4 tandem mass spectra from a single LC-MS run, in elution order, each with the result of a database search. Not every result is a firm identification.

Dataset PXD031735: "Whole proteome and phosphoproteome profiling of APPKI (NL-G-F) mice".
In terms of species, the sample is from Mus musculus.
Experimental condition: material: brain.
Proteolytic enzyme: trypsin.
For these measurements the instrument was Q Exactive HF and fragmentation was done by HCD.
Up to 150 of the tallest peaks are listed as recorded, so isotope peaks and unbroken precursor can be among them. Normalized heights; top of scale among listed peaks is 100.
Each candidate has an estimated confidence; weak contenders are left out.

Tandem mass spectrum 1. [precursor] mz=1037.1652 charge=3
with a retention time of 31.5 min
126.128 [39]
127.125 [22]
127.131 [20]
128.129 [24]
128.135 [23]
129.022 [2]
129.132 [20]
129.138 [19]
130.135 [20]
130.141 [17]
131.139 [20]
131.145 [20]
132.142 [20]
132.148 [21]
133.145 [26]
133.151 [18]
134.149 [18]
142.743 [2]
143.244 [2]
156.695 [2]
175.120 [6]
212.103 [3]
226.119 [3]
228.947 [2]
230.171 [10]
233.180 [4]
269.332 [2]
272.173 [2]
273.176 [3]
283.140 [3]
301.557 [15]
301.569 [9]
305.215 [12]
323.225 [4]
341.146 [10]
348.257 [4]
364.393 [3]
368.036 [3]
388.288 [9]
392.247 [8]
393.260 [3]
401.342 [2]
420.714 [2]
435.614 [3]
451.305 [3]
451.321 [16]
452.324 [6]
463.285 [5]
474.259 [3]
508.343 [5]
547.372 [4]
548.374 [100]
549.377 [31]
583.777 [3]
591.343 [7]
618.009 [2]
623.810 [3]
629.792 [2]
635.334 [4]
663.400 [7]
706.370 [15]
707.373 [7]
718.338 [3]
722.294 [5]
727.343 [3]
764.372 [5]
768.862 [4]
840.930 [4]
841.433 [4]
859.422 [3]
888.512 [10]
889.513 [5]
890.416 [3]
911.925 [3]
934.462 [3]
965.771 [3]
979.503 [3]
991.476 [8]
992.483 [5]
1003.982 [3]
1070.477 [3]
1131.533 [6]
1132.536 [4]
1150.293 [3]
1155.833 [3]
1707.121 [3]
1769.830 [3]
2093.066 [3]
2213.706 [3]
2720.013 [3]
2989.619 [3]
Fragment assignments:
126.128 → reporter
127.125 → reporter
127.131 → reporter
128.129 → reporter
128.135 → reporter
129.132 → reporter
129.138 → reporter
130.135 → reporter
130.141 → reporter
131.139 → reporter
131.145 → reporter
132.142 → reporter
132.148 → reporter
133.145 → reporter
133.151 → reporter
134.149 → reporter
212.103 → internal PN
226.119 → internal QP
283.140 → internal PNA
305.215 → intact tag
341.146 → internal PQD
392.247 → b1+
451.321 → y1+
452.324 → y1+ 13C
463.285 → b2+
548.374 → y2+
549.377 → y2+ 13C
591.343 → b3+
663.400 → y3+
706.370 → b4+
707.373 → b4+ 13C
859.422 → b6-H2O+
888.512 → y5+
889.513 → y5+ 13C
991.476 → b7+
992.483 → b7+ 13C
1131.533 → b9-H3PO4+
1132.536 → b9-H3PO4+ 13C
Candidates: {"(+304.21)-SAQDGNNAS(+79.97)PSHTASQPNAPQDPK(+304.21) selected as M+2": 0.55, "(+304.21)-SAQDGNNASPSHTAS(+79.97)QPNAPQDPK(+304.21) selected as M+2": 0.15, "(+304.21)-SAQDGNNASPS(+79.97)HTASQPNAPQDPK(+304.21) selected as M+2": 0.10, "(+304.21)-SAQDGNNASPSHT(+79.97)ASQPNAPQDPK(+304.21) selected as M+2": 0.10}
The peaks do not settle the modification site.
Protein's organism: Mus musculus

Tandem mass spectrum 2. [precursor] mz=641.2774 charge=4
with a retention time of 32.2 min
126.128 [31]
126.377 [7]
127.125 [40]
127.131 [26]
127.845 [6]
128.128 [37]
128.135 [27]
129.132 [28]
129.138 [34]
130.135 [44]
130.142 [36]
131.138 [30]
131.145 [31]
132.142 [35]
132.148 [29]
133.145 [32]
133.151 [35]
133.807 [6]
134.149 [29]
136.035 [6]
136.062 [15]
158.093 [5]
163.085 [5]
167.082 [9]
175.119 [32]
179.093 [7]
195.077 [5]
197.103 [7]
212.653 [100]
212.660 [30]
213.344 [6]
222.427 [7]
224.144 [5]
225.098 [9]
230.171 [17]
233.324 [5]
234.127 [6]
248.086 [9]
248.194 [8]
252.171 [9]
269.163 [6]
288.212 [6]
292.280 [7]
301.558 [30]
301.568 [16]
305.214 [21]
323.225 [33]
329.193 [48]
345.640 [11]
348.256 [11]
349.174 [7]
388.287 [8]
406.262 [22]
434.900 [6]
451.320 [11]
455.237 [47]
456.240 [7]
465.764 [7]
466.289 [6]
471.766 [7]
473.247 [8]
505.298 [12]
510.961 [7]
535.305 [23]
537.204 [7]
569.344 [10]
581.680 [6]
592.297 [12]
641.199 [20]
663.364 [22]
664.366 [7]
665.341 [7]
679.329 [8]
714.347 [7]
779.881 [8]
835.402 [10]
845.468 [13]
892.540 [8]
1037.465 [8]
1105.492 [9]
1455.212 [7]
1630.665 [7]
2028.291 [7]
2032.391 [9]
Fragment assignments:
126.128 → reporter
127.125 → reporter
127.131 → reporter
128.128 → reporter
128.135 → reporter
129.132 → reporter
129.138 → reporter
130.135 → reporter
130.142 → reporter
131.138 → reporter
131.145 → reporter
132.142 → reporter
132.148 → reporter
133.145 → reporter
133.151 → reporter
134.149 → reporter
158.093 → y1-NH3+
175.119 → y1+
305.214 → intact tag
329.193 → y3+
345.640 → y6++
406.262 → b1+
455.237 → y5-H3PO4+
456.240 → y5-H3PO4+ 13C
535.305 → b2+
592.297 → y6-H3PO4+
663.364 → b3+
664.366 → b3+ 13C
665.341 → b9-H3PO4++
679.329 → y7-H3PO4+
779.881 → b11-H3PO4++
845.468 → b5-H3PO4+
Candidates: {"(+304.21)-TEQLS(+79.97)PSHYNDQSHGS(+79.97)PGR selected as M+1": 0.90}
Calculated mass: 2560.0706 Da
Backbone bonds with an ion: 6 of 18
Protein's organism: Mus musculus
Stretches of unproven order: L4-S13, H14-S16, P17-G18

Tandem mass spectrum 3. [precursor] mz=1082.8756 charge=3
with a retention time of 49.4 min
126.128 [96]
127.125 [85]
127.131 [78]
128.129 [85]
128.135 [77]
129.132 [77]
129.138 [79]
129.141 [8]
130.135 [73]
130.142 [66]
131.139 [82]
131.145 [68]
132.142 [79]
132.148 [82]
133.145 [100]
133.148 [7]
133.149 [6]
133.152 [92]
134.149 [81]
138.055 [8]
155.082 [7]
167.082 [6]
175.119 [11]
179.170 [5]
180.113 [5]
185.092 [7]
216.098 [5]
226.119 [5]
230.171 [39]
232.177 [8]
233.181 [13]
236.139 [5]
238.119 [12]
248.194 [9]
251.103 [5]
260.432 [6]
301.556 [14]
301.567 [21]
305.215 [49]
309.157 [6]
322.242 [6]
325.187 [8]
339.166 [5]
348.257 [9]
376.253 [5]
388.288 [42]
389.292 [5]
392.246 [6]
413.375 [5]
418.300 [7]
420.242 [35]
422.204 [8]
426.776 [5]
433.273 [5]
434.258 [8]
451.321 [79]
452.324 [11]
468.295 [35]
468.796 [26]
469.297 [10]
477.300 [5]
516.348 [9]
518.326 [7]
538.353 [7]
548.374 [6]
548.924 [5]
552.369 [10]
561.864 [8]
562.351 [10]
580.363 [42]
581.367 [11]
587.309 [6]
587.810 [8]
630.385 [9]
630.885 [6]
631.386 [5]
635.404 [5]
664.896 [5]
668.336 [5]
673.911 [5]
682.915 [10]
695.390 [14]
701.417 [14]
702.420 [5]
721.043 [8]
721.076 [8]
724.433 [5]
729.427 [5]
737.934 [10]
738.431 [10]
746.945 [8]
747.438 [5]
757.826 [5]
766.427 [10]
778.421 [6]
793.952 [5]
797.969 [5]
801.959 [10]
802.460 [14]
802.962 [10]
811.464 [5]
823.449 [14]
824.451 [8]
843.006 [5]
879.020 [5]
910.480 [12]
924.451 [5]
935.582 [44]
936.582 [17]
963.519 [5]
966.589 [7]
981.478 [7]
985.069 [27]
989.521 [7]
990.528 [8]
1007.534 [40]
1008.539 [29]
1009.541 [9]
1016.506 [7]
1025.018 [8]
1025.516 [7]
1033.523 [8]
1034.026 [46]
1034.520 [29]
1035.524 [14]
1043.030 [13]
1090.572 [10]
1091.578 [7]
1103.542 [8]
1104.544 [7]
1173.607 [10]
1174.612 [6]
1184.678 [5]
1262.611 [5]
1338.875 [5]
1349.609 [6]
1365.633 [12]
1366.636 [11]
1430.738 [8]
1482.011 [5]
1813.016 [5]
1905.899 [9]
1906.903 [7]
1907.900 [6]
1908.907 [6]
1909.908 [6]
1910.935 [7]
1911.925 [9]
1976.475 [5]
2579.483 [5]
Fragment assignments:
126.128 → reporter
127.125 → reporter
127.131 → reporter
128.129 → reporter
128.135 → reporter
129.132 → reporter
129.138 → reporter
129.141 → reporter
130.135 → reporter
130.142 → reporter
131.139 → reporter
131.145 → reporter
132.142 → reporter
132.148 → reporter
133.145 → reporter
133.148 → reporter
133.149 → reporter
133.152 → reporter
134.149 → reporter
216.098 → internal SGA
305.215 → intact tag
325.187 → internal PVQ
392.246 → a1+
420.242 → b1+
426.776 → b2++
451.321 → y1+
452.324 → y1+ 13C
468.295 → b3-H3PO4++
468.796 → b3-H3PO4++ 13C
469.297 → b3-H3PO4++ 13C2
562.351 → y2-H2O+
580.363 → y2+
581.367 → y2+ 13C
630.385 → b6-H3PO4++
630.885 → b6-H3PO4++ 13C
631.386 → b6-H3PO4++ 13C2
668.336 → internal PVQSQQ
695.390 → y3+
737.934 → b8-H3PO4++
738.431 → b8-H3PO4++ 13C
766.427 → y4+
801.959 → b9-H3PO4++
802.460 → b9-H3PO4++ 13C
802.962 → b9-H3PO4++ 13C2
823.449 → y5+
824.451 → y5+ 13C
910.480 → y6+
935.582 → b3-H3PO4+
936.582 → b3-H3PO4+ 13C
989.521 → y7-H2O+
990.528 → y7-H2O+ 13C
1007.534 → y7+
1008.539 → y7+ 13C
1009.541 → y7+ 13C2
1090.572 → y8-H3PO4+
1091.578 → y8-H3PO4+ 13C
Candidates: {"(+304.21)-DK(+304.21)T(+79.97)PVQSQQPSATT(+79.97)PSGADEK(+304.21) selected as M+2": 0.90, "(+304.21)-DK(+304.21)T(+79.97)PVQSQQPS(+79.97)ATTPSGADEK(+304.21) selected as M+2": 0.05}
The peaks do not settle the modification site.
Calculated mass: 3243.5883 Da
Backbone bonds with an ion: 9 of 20
Protein's organism: Mus musculus
Stretches of unproven order: T3-T14

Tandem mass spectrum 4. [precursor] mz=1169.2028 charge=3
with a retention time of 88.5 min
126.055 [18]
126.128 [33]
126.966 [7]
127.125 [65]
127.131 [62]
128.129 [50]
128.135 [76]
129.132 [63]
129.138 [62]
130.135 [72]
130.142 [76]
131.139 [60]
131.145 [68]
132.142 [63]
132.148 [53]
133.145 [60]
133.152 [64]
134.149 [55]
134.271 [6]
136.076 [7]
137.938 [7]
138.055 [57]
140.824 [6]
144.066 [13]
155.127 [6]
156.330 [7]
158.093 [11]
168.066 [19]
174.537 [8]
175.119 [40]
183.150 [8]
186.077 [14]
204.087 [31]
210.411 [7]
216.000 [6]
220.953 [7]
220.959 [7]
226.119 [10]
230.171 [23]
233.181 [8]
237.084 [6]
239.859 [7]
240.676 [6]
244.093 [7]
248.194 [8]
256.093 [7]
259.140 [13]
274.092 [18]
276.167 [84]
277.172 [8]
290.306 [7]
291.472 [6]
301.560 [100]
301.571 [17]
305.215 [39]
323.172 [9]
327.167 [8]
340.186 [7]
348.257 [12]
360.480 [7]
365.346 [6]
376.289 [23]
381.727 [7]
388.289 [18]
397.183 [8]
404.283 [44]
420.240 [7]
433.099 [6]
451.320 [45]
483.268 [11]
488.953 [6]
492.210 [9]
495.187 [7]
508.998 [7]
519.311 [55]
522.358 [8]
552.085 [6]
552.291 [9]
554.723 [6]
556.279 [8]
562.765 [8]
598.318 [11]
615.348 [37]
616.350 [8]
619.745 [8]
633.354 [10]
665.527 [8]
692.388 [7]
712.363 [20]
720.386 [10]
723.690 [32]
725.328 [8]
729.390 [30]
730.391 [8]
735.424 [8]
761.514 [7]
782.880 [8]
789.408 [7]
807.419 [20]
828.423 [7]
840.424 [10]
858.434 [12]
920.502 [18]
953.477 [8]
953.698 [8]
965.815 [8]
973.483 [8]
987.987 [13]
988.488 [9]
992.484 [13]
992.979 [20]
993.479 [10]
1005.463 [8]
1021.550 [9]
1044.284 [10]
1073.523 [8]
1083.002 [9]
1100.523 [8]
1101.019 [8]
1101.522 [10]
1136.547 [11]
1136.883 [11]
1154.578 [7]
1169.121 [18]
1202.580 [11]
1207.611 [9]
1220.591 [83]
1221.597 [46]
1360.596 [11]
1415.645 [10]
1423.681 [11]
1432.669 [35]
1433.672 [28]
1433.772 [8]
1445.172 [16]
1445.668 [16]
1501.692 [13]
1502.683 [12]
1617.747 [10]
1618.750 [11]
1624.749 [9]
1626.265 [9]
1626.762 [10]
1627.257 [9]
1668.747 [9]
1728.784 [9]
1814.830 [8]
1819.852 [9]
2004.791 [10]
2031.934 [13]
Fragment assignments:
126.128 → reporter
127.125 → reporter
127.131 → reporter
128.129 → reporter
128.135 → reporter
129.132 → reporter
129.138 → reporter
130.135 → reporter
130.142 → reporter
131.139 → reporter
131.145 → reporter
132.142 → reporter
132.148 → reporter
133.145 → reporter
133.152 → reporter
134.149 → reporter
158.093 → y1-NH3+
175.119 → y1+
226.119 → internal PQ
244.093 → internal NE
259.140 → y2-NH3+
276.167 → y2+
277.172 → y2+ 13C
305.215 → intact tag
327.167 → internal PQT
340.186 → internal PLE
376.289 → a1+
404.283 → b1+
483.268 → internal PQTR
492.210 → internal FTNE
519.311 → b2+
598.318 → y5-NH3+
615.348 → y5+
616.350 → y5+ 13C
633.354 → b3+
692.388 → a4+
712.363 → y6-NH3+
720.386 → b4+
729.390 → y6+
730.391 → y6+ 13C
789.408 → b5-H2O+
807.419 → b5+
840.424 → y7-H2O+
858.434 → y7+
920.502 → b6+
953.477 → b15++
987.987 → b16-H3PO4++
988.488 → b16-H3PO4++ 13C
992.484 → y17-H3PO4++
992.979 → y17-H3PO4++ 13C
993.479 → y17-H3PO4++ 13C2
1021.550 → b7+
1073.523 → y9+
1100.523 → y19-H3PO4++
1101.019 → y19-H3PO4++ 13C
1101.522 → y19-H3PO4++ 13C2
1202.580 → y10-H2O+
1207.611 → b9+
1220.591 → y10+
1221.597 → y10+ 13C
1415.645 → y12-NH3+
1423.681 → b11+
1432.669 → y12+
1433.672 → y12+ 13C
1445.172 → b24-H3PO4++
1445.668 → b24-H3PO4++ 13C
1501.692 → y13-H3PO4+
1502.683 → y13-H3PO4+ 13C
Candidates: {"(+304.21)-VDNSSLTGESEPQTRS(+79.97)PDFTNENPLETR selected as M+1": 0.90}
Calculated mass: 3503.6014 Da
Backbone bonds with an ion: 18 of 27
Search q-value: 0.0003
Protein's organism: Mus musculus
Stretches of unproven order: G8-E9, S10-E11, P12-R15, P17-D18, T20-N21, P24-E26